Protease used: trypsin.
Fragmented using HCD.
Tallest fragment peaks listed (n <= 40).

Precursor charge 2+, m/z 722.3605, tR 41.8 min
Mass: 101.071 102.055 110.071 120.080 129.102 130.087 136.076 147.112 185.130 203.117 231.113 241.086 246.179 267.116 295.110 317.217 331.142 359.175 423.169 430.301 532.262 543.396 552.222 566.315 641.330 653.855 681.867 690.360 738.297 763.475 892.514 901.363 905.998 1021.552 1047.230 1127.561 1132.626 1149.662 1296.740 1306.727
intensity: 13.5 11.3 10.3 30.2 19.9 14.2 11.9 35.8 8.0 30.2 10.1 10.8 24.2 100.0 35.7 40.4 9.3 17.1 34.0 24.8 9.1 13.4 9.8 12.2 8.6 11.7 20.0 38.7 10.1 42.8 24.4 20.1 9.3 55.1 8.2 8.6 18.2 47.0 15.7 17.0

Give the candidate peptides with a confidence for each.
M[+15.9949]FQEEGYIIAVK, probability 99%

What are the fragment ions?
147.112 is y1 | 246.179 is y2 | 317.217 is y3 | 430.301 is y4 | 543.396 is y5 | 763.475 is y7 | 892.514 is y8 | 1021.552 is y9 | 295.110 is b2 | 423.169 is b3 | 552.222 is b4 | 129.102 is y1-H2O | 130.087 is y1-NH3 | 566.315 is y10-H2O++ | 231.113 is b2-CH4SO | 267.116 is a2 | 690.360 is precursor-CH4SO++ | 185.130 is internal IA | 101.071 is immonium Q | 102.055 is immonium E | 120.080 is immonium F | 136.076 is immonium Y

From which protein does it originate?
Ras GTPase-activating protein 2 (RASA2, Q15283), residues 572 to 583.